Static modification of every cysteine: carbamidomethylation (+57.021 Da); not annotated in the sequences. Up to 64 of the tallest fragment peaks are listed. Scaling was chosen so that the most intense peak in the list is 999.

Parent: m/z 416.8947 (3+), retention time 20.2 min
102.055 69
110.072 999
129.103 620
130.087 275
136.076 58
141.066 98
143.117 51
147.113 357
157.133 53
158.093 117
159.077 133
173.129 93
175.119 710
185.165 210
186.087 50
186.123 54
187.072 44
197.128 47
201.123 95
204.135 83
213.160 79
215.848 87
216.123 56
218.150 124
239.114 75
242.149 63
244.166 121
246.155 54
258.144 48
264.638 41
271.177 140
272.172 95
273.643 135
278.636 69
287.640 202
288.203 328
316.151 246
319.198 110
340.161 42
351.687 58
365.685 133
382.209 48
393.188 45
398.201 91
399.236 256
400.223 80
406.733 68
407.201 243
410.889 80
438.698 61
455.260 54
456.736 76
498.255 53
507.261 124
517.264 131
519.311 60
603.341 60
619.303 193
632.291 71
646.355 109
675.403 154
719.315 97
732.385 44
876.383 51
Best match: HTTPHGVTVTAK
Posterior probability: 99%
Modified residues: none; Chemical formula: C54H89N17O17; Calculated monoisotopic mass: 1247.6622 Da; Precursor mass error: +0.0 ppm; Share of listed intensity explained: 49%; Bond coverage: 9 of 11; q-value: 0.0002; Source protein: Voltage dependent anion channel (VDAC, D8LG27); Location: 79-90; Precursor neutral mass: 1247.662 Da; Order not shown by the fragments: H1-T2, T8-V9
Annotation:
- y1, 147.113
- y2, 218.150
- y3, 319.198
- y5, 519.311
- y7, 675.403
- y8++, 406.733
- y9++, 455.260
- b2, 239.114
- b3, 340.161
- b5++, 287.640
- b6++, 316.151
- b7++, 365.685
- y1-H2O, 129.103
- y1-NH3, 130.087
- y2-NH3, 201.123
- b5-H2O++, 278.636
- b8-H2O++, 407.201
- b9-H2O++, 456.736
- b10-H2O++, 507.261
- precursor-H2O+++, 410.889
- GVT internal, 258.144
- TPHG internal, 393.188
- immonium H, 110.072

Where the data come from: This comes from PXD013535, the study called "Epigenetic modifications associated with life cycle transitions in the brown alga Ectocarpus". Organism: Ectocarpus siliculosus. Conditions of this sample: strain: Ec32; material: histones from isolated nuclei; extract: acid-extracted histones, SDS-PAGE gel band, protease digest. The protein sample was treated with trypsin for digestion. Precursors were fragmented using HCD; instrument: Q Exactive HF-X.